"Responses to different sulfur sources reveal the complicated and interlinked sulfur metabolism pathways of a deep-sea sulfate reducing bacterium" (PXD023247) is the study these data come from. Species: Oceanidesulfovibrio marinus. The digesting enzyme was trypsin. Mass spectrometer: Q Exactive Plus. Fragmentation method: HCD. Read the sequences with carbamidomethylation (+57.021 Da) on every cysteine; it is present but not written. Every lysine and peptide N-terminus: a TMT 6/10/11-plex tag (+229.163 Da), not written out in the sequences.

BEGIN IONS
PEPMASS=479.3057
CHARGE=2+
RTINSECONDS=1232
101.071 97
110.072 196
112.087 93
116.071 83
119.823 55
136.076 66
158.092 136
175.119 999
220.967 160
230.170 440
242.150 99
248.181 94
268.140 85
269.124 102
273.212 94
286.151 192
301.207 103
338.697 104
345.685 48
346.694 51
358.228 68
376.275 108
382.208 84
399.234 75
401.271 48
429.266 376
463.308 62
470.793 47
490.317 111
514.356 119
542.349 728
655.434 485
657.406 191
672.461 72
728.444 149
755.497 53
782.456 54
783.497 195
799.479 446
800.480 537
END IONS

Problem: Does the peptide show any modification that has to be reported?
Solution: No modifications to list.

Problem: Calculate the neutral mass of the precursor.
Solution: It is 956.597 Da, since (m/z − 1.00728) × 2 gives that value.

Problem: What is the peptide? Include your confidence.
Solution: AGAILQR
Reliability: 99%
Alternative assignments: none close

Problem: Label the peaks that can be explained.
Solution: 175.12 -> y1, 542.35 -> b4, 655.43 -> b5, 230.17 -> tag ion, 429.27 -> b3, 783.50 -> b6, 286.15 -> y2-NH3, 657.41 -> y6, 158.09 -> y1-NH3, 514.36 -> a4, 301.21 -> b1, 242.15 -> int LQ, 101.07 -> immonium Q, 273.21 -> a1, 112.09 -> immonium R-NH3, 399.23 -> y3-NH3, 358.23 -> b2, 755.50 -> a6, 401.27 -> a3, 470.79 -> prec-NH3(2+)

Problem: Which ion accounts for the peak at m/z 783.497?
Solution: Ion b6 is the peak at m/z 783.497: the first 6 residues (AGAILQ), charge 1+.

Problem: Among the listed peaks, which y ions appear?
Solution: y1 and y6.

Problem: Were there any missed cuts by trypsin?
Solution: No missed sites.

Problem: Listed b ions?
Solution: b1, b2, b3, b4, b5 and b6.